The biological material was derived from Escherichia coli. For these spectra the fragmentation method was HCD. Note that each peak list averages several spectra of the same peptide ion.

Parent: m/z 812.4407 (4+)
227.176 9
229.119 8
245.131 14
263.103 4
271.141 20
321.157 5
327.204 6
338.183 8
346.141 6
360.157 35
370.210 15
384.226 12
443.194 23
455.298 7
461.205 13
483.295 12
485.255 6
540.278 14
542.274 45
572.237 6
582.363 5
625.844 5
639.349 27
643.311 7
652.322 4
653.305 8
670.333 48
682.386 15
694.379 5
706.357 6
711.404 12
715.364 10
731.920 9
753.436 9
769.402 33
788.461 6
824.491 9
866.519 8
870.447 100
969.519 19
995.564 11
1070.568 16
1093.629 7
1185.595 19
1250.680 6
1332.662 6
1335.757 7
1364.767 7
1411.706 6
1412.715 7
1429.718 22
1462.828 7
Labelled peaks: y2 = 338.183, y3 = 485.255, y4 = 542.274, y5 = 670.333, y6 = 769.402, y7 = 870.447, y8 = 969.519, y9 = 1070.568, y10 = 1185.595, y11 = 1332.662, y12 = 1429.718, y12++ = 715.364, b3 = 327.204, b4 = 384.226, b5 = 483.295, b6 = 582.363, b7 = 711.404, b8 = 824.491, b13++ = 682.386, b14 = 1462.828, b14++ = 731.920, b15++ = 788.461, y2-NH3 = 321.157, y5-NH3 = 653.305, y12-H2O = 1411.706, y12-H2O++ = 706.357, b7-NH3 = 694.379, a5 = 455.298, internal-LI = 227.176, internal-VE = 229.119, internal-PF = 245.131, internal-FD = 263.103, internal-NGV = 271.141, internal-PFD = 360.157, internal-NGVV = 370.210, internal-PFDT = 461.205, internal-PKDQA = 540.278, internal-PKDQAV = 639.349, y12-H2O isotope = 1412.715
Call: VINGVVELPKDQAVLIEPFDTVTVQGFYR (99%)
Mods: none
Elemental formula: C150H236N36O44
Protein match: Protein YdgH (ydgH, P76177)
Protein's organism: Escherichia coli
Order not fixed by the main ion series: V1-N3, P9-A13, I16-E17, Y28-R29